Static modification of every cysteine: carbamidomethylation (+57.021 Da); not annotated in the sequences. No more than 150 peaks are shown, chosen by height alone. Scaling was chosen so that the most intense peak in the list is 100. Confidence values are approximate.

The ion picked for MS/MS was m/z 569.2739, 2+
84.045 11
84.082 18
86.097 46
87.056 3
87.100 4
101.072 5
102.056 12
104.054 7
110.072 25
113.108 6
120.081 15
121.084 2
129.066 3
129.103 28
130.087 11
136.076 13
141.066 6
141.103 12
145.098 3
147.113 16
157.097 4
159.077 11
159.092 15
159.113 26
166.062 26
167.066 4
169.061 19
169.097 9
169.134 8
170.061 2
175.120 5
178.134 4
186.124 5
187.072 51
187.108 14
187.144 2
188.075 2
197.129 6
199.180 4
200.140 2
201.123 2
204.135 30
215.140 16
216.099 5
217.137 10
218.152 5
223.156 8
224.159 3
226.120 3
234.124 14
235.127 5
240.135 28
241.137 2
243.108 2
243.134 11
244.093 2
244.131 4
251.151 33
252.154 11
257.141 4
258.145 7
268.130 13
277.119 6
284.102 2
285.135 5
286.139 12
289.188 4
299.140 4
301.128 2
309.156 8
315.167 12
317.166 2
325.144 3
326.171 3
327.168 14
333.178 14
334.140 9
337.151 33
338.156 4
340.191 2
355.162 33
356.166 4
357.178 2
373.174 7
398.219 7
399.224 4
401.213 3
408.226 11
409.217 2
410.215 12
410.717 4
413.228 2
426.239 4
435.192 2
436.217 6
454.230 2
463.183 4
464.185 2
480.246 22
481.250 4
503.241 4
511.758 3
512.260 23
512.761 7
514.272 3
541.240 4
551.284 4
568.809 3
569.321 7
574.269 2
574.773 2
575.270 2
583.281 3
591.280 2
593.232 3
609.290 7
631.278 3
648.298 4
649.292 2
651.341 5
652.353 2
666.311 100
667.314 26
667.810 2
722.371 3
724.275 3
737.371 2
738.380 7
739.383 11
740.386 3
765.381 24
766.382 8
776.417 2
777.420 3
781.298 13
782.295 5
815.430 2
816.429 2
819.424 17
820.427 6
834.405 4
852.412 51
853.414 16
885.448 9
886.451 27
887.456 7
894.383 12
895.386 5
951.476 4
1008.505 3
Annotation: 147.113: y(1) +K; 204.135: y(2) +G; 333.178: y(3) +E; 480.246: y(4) +F; 609.290: y(5) +E; 666.311: y(6) +G; 765.381: y(7) +V; 852.412: y(8) +S; 951.476: y(9) +V; 1008.505: y(10) +G; 187.072: b(2) +EG; 286.139: b(3) +V; 373.174: b(4) +S; 129.103: y(1)-H2O; 130.087: y(1)-NH3; 186.124: y(2)-H2O; 187.108: y(2)-NH3; 315.167: y(3)-H2O; 591.280: y(5)-H2O; 648.298: y(6)-H2O; 325.144: y(6)-NH3++; 834.405: y(8)-H2O; 169.061: b(2)-H2O; 268.130: b(3)-H2O; 355.162: b(4)-H2O; 454.230: b(5)-H2O; 102.056: a(1); 159.077: a(2); 258.145: a(3); 157.097: int. GV; 226.120: int. GVS-H2O; 244.131: int. GVS; 277.119: int. EF; 334.140: int. GEF; 463.183: int. GEFE; 84.045: immonium E-H2O; 84.082: immonium K-NH3; 120.081: immonium F; 121.084: immonium F 13C; 188.075: b(2) 13C; 356.166: b(4)-H2O 13C; 464.185: int. GEFE 13C; 481.250: y(4) 13C; 667.314: y(6) 13C; 766.382: y(7) 13C; 853.414: y(8) 13C
Best match: EGVSVGEFEGK
Match confidence: 99%
Lower-ranked matches: none
Theoretical neutral mass: 1136.5350 Da
Explained intensity: 46%
Backbone bonds with an ion: 10 of 10
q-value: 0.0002
From protein: Fumarate hydratase class I (fumB, D8DVN2)
Location: 28-38
Taxon: Segatella baroniae
Measured neutral mass: 1136.533 Da
Residues whose order the peaks leave open: none

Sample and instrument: The sample under study is from Segatella baroniae B14. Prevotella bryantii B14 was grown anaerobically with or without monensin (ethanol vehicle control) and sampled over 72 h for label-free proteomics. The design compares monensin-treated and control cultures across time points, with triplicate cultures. The sample was digested using trypsin. Recorded with HCD fragmentation (instrument: Q Exactive HF).